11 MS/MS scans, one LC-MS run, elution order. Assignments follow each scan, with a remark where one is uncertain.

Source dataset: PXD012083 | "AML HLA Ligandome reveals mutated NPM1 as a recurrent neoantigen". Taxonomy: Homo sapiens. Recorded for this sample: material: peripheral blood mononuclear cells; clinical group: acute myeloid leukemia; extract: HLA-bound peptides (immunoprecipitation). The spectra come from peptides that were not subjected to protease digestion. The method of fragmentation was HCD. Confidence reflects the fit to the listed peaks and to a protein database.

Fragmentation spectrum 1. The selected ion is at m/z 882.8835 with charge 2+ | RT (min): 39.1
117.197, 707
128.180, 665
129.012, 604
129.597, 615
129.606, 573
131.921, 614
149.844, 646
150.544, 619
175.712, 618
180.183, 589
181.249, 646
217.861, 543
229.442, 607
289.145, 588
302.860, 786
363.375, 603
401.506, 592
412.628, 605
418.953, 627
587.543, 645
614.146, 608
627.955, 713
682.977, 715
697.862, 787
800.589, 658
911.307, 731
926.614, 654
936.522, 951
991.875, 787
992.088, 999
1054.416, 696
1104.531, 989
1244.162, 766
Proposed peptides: no reliable match

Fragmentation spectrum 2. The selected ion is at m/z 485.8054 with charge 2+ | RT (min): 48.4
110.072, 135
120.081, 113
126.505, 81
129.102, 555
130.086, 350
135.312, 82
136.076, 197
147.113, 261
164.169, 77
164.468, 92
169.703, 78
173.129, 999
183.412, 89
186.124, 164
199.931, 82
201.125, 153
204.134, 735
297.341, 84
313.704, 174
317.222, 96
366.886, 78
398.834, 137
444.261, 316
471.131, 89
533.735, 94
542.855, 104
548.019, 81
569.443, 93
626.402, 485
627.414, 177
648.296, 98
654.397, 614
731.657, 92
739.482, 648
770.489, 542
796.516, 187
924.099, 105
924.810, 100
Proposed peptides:
1) TVLRPSLGK	85%
PTMs: none
Formula: C43H79N13O12
Mass error: -0.9 ppm
Share of listed intensity explained: 57%
Stretches of unproven order: T1-V2, L3-S6
Fragment ions:
y1-H2O+ 129.102
y1-NH3+ 130.086
y1+ 147.113
a2+ 173.129
y2-H2O+ 186.124
b2+ 201.125
y2+ 204.134
y3+ 317.222
a6+ 626.402
b6+ 654.397
y7+ 770.489

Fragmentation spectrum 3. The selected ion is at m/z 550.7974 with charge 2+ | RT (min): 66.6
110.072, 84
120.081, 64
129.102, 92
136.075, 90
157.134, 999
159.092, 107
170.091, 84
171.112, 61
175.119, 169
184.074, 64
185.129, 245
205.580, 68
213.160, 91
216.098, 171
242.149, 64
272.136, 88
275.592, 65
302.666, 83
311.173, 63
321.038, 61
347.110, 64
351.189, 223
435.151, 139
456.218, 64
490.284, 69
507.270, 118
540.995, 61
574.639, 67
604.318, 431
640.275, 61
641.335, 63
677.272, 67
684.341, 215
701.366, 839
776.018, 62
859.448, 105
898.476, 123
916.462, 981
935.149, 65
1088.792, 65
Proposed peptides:
1) AIGGTPPAFNR	95%
PTMs: none
Formula: C49H77N15O14
Mass error: +2.5 ppm
Share of listed intensity explained: 73%
Stretches of unproven order: A1-I2, G4-T5, A8-N10
Fragment ions:
imm. F 120.081
a2+ 157.134
internal-IG 171.112
y1+ 175.119
b2+ 185.129
internal-GGT 216.098
b3+ 242.149
y2-NH3+ 272.136
y5++ 302.666
y6++ 351.189
y4+ 507.270
y5+ 604.318
y6-NH3+ 684.341
y6+ 701.366
y8+ 859.448
y9+ 916.462

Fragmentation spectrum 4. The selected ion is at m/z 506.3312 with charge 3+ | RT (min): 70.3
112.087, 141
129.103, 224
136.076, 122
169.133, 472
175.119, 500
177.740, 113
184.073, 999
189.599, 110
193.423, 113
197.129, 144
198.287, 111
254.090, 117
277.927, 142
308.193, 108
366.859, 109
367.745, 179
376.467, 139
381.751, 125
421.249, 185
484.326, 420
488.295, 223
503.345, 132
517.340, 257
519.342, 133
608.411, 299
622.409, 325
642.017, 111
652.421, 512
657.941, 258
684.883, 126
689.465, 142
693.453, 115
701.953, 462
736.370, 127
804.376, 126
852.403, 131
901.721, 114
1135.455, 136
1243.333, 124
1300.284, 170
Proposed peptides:
1) PVKRPRVTVPLVR	90%
PTMs: none
Formula: C69H125N23O15
Mass error: -0.5 ppm
Share of listed intensity explained: 40%
Stretches of unproven order: P1-V2, K3-R6, V7-V9, P10-L11
Fragment ions:
imm. R-NH3 112.087
a2+ 169.133
y1+ 175.119
b2+ 197.129
b6++ 367.745
y4+ 484.326
b9++ 517.340
b11++ 622.409
y11-NH3++ 652.421
y12-NH3++ 701.953

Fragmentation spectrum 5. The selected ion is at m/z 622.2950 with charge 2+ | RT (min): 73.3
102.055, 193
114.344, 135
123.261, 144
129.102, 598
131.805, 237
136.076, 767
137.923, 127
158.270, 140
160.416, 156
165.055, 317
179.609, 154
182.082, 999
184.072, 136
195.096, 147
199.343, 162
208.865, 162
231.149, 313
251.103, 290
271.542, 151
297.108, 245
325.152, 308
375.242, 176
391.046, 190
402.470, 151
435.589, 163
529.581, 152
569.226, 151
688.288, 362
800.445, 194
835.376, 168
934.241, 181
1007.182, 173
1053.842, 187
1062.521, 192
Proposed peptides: unassigned

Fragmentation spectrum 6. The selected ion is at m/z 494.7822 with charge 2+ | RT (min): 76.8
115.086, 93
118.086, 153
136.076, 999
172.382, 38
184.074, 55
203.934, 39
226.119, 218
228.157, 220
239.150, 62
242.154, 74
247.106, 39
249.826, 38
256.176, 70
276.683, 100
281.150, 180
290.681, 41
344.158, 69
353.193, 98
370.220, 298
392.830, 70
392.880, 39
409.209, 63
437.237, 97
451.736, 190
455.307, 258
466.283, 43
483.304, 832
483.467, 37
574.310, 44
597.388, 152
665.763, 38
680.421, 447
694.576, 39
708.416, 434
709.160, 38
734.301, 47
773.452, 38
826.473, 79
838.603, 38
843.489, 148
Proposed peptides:
1) VRNLPQYV	95%
PTMs: none
Formula: C45H73N13O12
Mass error: -0.3 ppm
Share of listed intensity explained: 71%
Stretches of unproven order: V1-R2
Fragment ions:
y1+ 118.086
imm. Y 136.076
internal-PQ 226.119
b2-NH3+ 239.150
b4++ 242.154
b2+ 256.176
y2+ 281.150
b5++ 290.681
b3-NH3+ 353.193
b3+ 370.220
y3+ 409.209
a4+ 455.307
b4-NH3+ 466.283
b4+ 483.304
a6+ 680.421
b6+ 708.416

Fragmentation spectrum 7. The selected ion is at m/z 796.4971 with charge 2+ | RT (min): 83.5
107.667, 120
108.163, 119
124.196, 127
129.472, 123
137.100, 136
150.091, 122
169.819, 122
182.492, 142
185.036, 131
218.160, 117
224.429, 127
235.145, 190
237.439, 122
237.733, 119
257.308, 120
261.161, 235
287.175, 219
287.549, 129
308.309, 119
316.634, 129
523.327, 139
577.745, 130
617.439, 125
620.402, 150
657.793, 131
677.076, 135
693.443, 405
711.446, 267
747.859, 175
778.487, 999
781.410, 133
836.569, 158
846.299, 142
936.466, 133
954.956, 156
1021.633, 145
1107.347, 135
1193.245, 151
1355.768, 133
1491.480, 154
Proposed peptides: no reliable match

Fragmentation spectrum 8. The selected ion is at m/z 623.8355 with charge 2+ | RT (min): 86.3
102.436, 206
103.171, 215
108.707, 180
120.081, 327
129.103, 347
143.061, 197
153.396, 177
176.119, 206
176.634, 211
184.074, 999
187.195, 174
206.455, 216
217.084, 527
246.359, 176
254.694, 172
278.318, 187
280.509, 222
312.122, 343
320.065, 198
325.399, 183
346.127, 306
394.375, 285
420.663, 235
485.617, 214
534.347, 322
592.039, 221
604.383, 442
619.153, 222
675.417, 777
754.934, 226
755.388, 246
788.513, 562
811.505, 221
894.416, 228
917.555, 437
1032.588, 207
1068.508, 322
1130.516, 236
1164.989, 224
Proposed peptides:
1) (ac)-ATDELATKLSR	98%
PTMs: acetylation on the N-terminus
Formula: C52H91N15O20
Mass error: -0.0 ppm
Share of listed intensity explained: 27%
Stretches of unproven order: A1-T2, T7-R11
Fragment ions:
b3-H2O+ 312.122
internal-TDE 346.127
y5+ 604.383
y6+ 675.417
y7+ 788.513
y8+ 917.555
y9+ 1032.588

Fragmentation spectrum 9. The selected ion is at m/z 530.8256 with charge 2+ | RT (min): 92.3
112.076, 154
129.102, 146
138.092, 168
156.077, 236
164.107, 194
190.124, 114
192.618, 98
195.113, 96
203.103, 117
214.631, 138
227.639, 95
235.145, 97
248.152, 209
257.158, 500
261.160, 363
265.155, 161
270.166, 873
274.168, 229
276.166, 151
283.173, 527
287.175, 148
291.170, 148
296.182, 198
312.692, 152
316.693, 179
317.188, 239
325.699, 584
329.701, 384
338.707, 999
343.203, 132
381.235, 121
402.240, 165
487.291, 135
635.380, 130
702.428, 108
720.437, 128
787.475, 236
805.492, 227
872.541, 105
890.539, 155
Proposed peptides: no reliable match

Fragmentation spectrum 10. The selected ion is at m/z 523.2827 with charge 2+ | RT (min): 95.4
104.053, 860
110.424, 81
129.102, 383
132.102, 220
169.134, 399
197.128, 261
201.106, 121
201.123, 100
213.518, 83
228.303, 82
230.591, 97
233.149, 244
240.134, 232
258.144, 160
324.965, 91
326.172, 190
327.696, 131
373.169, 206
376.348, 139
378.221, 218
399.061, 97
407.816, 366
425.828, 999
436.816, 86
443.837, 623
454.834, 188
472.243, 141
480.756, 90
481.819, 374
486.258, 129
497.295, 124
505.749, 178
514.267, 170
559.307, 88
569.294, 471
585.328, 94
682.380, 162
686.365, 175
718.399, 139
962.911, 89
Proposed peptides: no peptide assigned

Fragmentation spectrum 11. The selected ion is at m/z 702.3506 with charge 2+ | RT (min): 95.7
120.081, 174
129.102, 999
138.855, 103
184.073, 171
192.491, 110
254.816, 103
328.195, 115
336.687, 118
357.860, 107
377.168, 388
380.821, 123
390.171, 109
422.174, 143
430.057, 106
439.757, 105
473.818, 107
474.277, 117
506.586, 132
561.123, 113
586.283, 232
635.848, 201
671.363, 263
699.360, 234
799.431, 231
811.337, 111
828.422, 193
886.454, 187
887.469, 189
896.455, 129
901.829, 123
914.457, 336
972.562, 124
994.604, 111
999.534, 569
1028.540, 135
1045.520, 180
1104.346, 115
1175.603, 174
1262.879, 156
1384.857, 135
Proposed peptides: unidentified